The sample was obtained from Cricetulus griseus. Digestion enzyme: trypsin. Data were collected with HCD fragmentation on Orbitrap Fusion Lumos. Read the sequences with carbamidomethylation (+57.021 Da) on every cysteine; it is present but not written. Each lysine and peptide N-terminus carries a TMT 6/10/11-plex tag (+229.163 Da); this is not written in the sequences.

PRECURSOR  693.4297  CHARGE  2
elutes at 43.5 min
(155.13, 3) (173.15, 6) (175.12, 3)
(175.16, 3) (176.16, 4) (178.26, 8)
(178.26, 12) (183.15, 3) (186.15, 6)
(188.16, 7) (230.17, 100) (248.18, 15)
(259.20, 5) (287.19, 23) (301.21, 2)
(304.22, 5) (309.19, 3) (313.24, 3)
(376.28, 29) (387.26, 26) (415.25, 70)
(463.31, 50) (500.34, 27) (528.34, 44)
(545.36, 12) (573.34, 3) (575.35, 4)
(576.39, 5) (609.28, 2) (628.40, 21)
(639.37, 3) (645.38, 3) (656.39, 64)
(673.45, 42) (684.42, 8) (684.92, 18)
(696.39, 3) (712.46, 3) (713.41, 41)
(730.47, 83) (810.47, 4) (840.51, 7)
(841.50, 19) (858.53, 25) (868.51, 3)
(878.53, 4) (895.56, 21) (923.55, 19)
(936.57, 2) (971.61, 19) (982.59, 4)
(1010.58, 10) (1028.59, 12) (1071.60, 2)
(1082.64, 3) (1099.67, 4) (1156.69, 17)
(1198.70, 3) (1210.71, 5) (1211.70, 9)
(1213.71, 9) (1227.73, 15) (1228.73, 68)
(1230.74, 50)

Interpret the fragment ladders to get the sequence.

The precursor's neutral mass is 1384.845 Da, given m/z 693.4297 and charge 2+.

y ions: C-terminus first, starting mass water plus a proton (19.018):
y1 376.28: +357.26 = K(+229.16)
y2 463.31: +87.03 = S
y3 576.39: +113.08 = L/I
y4 673.45: +97.06 = P
y5 730.47: +57.02 = G
y6 858.53: +128.06 = Q
y7 971.61: +113.08 = L/I
y8 1099.67: +128.06 = Q
Intact peptide (MH+) less the final y ion: 286.18 = G with the terminal +229.16

With a proton (1.007) as the starting point, the b ladder from the N-terminus reads:
b1 287.19: +286.18 = G with the terminal +229.16
b2 415.25: +128.06 = Q
b3 528.34: +113.09 = L/I
b4 656.39: +128.05 = Q
b5 713.41: +57.02 = G
b6 810.47: +97.06 = P
b7 923.55: +113.08 = L/I
b8 1010.58: +87.03 = S
Subtract the last b ion from the whole peptide (MH+, less water): 357.26 = K(+229.16)

The matching sequence is GQLQGPISK, which has a calculated mass of 1384.844 Da. These steps cannot tell L from I.

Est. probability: 99%
Explained peaks: {"230.17": "tag ion", "730.47": "y5", "415.25": "b2", "656.39": "b4", "463.31": "y2", "528.34": "b3", "673.45": "y4", "713.41": "b5", "376.28": "y1", "500.34": "a3", "387.26": "a2", "858.53": "y6", "287.19": "b1", "895.56": "a7", "628.40": "a4", "971.61": "y7", "841.50": "y6-NH3", "923.55": "b7", "684.92": "parent-NH3²⁺", "1010.58": "b8", "684.42": "parent-H2O²⁺", "840.51": "y6-H2O", "259.20": "a1", "576.39": "y3", "982.59": "a8", "1099.67": "y8", "810.47": "b6", "1082.64": "y8-NH3", "639.37": "b4-NH3", "712.46": "y5-H2O", "696.39": "b5-NH3"}